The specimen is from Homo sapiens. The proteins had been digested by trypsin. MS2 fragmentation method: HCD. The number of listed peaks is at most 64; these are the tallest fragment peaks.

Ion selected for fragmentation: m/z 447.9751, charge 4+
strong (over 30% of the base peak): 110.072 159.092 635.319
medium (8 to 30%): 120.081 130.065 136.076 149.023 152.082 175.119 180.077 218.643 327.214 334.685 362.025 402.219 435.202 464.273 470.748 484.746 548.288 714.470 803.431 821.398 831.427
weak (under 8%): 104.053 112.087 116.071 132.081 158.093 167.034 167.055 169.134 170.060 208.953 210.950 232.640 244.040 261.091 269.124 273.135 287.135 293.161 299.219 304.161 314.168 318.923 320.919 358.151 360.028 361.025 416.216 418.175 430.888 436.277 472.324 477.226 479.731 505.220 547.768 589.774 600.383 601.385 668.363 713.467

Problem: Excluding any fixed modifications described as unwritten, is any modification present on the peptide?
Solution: Nope.

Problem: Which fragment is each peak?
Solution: [(110.072, "immonium H"), (159.092, "immonium W"), (635.319, "y5"), (120.081, "b2-NH3++"), (175.119, "y1"), (831.427, "b7"), (327.214, "b3"), (548.288, "y4"), (821.398, "y6"), (464.273, "b4"), (435.202, "y3"), (803.431, "a7"), (136.076, "immonium Y"), (334.685, "b6++"), (484.746, "b8++"), (299.219, "a3"), (232.640, "b4++"), (479.731, "y7++"), (668.363, "b6"), (304.161, "y2"), (589.774, "y9++"), (436.277, "a4"), (418.175, "y3-NH3"), (287.135, "y2-NH3"), (416.216, "b7++"), (358.151, "int. GYH"), (112.087, "immonium R-NH3"), (104.053, "immonium M"), (505.220, "int. HFGY"), (158.093, "y1-NH3"), (261.091, "int. ME")]

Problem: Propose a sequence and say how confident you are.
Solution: RVAHFGYHWSLMER (very high)

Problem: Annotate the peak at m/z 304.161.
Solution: That's y2 at m/z 304.161, in other words the last 2 residues (ER), charge 1+.

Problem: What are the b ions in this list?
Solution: b3, b4, b6, b7 and b8.

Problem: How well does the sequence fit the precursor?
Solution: The computed m/z is 447.9742; the error is therefore +1.9 ppm.